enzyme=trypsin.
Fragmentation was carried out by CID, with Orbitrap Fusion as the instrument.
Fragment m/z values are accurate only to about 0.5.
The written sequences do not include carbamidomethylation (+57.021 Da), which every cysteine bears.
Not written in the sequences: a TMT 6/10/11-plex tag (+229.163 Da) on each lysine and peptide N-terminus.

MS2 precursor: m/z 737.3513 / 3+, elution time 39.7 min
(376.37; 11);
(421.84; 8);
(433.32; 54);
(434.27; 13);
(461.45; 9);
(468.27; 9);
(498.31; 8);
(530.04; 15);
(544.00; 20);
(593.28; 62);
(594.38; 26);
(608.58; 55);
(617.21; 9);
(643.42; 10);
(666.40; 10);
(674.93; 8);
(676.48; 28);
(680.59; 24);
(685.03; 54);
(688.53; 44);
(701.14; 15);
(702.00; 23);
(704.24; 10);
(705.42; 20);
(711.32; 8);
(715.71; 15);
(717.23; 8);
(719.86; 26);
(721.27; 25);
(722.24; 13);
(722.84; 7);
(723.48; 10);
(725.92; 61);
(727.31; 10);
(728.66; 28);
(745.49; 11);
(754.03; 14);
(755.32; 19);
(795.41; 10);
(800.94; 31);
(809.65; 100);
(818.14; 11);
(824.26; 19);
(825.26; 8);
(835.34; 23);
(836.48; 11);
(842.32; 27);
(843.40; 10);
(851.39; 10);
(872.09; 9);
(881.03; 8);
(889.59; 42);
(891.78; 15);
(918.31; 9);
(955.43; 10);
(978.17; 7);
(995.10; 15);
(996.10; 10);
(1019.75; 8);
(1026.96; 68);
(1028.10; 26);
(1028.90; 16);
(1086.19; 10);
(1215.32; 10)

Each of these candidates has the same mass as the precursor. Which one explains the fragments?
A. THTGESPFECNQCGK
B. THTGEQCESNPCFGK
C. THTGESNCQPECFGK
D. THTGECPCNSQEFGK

Answer: A, THTGESPFECNQCGK. Looking at matched b and y ions, we get 23 for A, 8 for B, 11 for C and 9 for D.

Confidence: high
Fragment assignments: 421.84 is b6²⁺, 433.32 is y2, 434.27 is y2 isotope, 468.27 is b2, 498.31 is y6²⁺, 544.00 is b8²⁺, 593.28 is y3, 594.38 is y3 isotope, 608.58 is b9²⁺, 685.03 is y9²⁺, 688.53 is b10²⁺, 721.27 is y4, 722.24 is y4 isotope, 727.31 is a5, 745.49 is b11²⁺, 755.32 is b5, 809.65 is b12²⁺, 835.34 is y5, 836.48 is y5 isotope, 842.32 is b6, 843.40 is b6 isotope, 872.09 is y13²⁺, 889.59 is b13²⁺, 918.31 is b14²⁺